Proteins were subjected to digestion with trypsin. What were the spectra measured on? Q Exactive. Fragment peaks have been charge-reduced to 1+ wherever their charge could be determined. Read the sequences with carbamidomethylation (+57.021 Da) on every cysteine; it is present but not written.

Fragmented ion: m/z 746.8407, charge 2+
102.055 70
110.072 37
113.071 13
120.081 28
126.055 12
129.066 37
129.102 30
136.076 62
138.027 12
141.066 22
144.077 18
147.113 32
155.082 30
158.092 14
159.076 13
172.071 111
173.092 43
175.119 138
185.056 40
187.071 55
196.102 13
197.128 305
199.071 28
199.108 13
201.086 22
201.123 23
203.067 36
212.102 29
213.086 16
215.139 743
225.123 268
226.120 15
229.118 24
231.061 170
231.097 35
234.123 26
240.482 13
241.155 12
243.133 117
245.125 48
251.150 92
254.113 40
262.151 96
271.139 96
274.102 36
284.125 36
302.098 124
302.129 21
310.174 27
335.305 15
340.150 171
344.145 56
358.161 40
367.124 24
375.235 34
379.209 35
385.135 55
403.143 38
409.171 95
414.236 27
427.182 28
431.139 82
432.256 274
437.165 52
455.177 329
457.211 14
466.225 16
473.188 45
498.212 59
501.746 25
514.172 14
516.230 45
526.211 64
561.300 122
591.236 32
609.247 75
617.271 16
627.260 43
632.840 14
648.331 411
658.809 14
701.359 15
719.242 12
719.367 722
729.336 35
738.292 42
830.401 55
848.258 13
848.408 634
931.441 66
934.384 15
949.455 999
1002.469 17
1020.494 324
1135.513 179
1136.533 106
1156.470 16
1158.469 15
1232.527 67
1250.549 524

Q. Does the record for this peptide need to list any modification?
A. No modifications to list.

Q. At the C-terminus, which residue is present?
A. R (arginine).

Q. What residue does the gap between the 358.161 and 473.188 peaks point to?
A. A difference of 115.027 is observed; it matches aspartate (D), residue mass 115.027.

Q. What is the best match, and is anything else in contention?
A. ELDDATEASEGLSR, probability 0.99

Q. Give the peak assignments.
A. y9 949.46; a2 215.14; y7 719.37; y8 848.41; y12 1250.55; y6 648.33; b4-H2O 455.18; y10 1020.49; y4 432.26; b2-H2O 225.12; y11 1135.51; b3-H2O 340.15; internal DD 231.06; y1 175.12; internal DDA 302.10; y5 561.30; b2 243.13; y2 262.15; a1 102.06; y12-H2O 1232.53; y9-H2O 931.44; b5-H2O 526.21; internal LDD 344.15; y8-H2O 830.40; internal DA 187.07; y2-NH3 245.13; b4 473.19; internal AT 173.09; b6-H2O 627.26; b3 358.16; internal DDAT 403.14; internal SEG 274.10; internal DD-CO 203.07; internal TE 231.10; y3 375.24; internal AT-H2O 155.08; y10-H2O^2 501.75; internal LD 229.12; internal LS 201.12; internal EA 201.09; internal AS-H2O 141.07; y9-H2O^2 466.23; internal TE-H2O 213.09; y12-NH3^2 617.27; y7-H2O 701.36; y1-NH3 158.09; internal AS 159.08

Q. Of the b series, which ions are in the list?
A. b2, b3 and b4.

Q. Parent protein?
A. Myosin-10 isoform X1 (myh10, A0A8M3BA62), residues 1947 to 1960.

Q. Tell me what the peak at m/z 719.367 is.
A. m/z 719.367 is assigned as y7, that is, the last 7 residues (ASEGLSR), charge 1+.